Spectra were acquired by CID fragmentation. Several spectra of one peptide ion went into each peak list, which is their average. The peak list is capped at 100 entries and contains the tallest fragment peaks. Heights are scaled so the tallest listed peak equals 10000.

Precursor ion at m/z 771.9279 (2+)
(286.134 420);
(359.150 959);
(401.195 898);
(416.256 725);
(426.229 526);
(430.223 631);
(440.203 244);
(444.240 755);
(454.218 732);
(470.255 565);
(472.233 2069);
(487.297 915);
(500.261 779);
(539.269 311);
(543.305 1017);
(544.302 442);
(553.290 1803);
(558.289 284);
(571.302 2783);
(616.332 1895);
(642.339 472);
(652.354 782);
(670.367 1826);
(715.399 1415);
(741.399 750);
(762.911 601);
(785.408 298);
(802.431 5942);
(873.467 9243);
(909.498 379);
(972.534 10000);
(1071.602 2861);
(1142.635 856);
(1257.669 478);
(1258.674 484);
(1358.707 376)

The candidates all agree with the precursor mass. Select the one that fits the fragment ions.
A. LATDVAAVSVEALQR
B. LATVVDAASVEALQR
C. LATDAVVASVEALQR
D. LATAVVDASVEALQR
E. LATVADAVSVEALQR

LATDAVVASVEALQR, listed as C. Matched b and y ions: 14 for A, 10 for B, 16 for C, 11 for D and 12 for E.

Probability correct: 99%
Annotation: 286.134: DAV internal, 359.150: ATDA internal, 401.195: b4, 416.256: y3, 444.240: a5, 454.218: b5-H2O, 472.233: b5, 487.297: y4, 543.305: a6, 544.302: a6 M+1, 553.290: b6-H2O, 571.302: b6, 616.332: y5, 652.354: b7-H2O, 670.367: b7, 715.399: y6, 741.399: b8, 762.911: p-H2O++, 785.408: y7-NH3, 802.431: y7, 873.467: y8, 909.498: b10-H2O, 972.534: y9, 1071.602: y10, 1142.635: y11, 1257.669: y12, 1258.674: y12 M+1, 1358.707: y13